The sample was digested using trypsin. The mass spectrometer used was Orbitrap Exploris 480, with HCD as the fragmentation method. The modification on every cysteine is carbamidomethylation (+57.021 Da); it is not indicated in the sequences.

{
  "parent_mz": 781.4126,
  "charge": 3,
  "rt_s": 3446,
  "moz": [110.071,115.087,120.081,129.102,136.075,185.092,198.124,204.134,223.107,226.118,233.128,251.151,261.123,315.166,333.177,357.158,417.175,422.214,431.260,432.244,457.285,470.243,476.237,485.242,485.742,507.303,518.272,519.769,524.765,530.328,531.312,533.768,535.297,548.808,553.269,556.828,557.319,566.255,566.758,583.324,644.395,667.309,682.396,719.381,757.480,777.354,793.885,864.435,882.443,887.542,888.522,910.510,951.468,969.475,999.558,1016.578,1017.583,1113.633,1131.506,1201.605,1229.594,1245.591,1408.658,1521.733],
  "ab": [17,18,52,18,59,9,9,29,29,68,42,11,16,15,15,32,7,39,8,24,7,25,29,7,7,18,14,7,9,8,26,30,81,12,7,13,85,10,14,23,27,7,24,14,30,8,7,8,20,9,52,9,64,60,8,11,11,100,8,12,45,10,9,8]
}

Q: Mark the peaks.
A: [(110.071, "imm. H"), (129.102, "y1-H2O"), (136.075, "imm. Y"), (185.092, "internal PS"), (198.124, "internal PQ-CO"), (204.134, "y2"), (226.118, "internal PQ"), (233.128, "internal PY-CO"), (251.151, "internal LH"), (261.123, "internal PY"), (315.166, "y3-H2O"), (333.177, "y3"), (357.158, "internal PQM"), (422.214, "b4"), (432.244, "y4"), (457.285, "internal MIIV"), (470.243, "internal PQMI"), (476.237, "b9-H2O++"), (485.242, "b9++"), (485.742, "b9++ M+1"), (507.303, "a5"), (518.272, "b5-NH3"), (524.765, "b10-H2O++"), (531.312, "y5"), (533.768, "b10++"), (535.297, "b5"), (548.808, "y10-NH3++"), (557.319, "y10++"), (583.324, "internal PQMII"), (644.395, "y6"), (682.396, "internal PQMIIV"), (719.381, "b7"), (757.480, "y7"), (864.435, "b8-H2O"), (882.443, "b8"), (888.522, "y8"), (951.468, "b9-H2O"), (969.475, "b9"), (999.558, "y9-NH3"), (1016.578, "y9"), (1017.583, "y9 M+1"), (1113.633, "y10"), (1201.605, "a11"), (1229.594, "b11")]

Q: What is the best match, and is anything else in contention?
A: NGLHLPSYSPYPQMIIVVQ(+0.98)GK
Probability: 0.99

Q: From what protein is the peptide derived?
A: Cupin type-1 domain-containing protein (GLYMA_13G123500, A0A0R0GMV1, Glycine max), residues 79 to 99.

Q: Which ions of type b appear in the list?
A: b4, b5, b7, b8, b9, b10 and b11.